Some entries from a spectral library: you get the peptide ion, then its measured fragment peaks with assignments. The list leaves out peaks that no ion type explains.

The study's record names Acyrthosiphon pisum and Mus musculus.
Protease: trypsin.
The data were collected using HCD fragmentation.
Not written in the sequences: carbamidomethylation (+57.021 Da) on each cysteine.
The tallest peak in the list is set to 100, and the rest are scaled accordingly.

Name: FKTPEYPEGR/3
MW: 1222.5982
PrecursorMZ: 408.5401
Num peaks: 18
112.0870 5 immonium R-17
120.0808 29 immonium F
136.0757 100 immonium Y
158.0925 8 y1-17
175.1190 26 y1
199.1077 15 int. TP
227.1027 18 int. PE
229.6216 27 y4^2
232.1406 30 y2
276.1708 11 b2
310.1397 5 int. TPE-18
328.1503 6 int. TPE
361.1831 28 y3
377.2183 7 b3
441.2085 6 y4-17
458.2360 65 y4
585.3023 6 b5-18
621.2993 8 y5
Estimated probability: 99%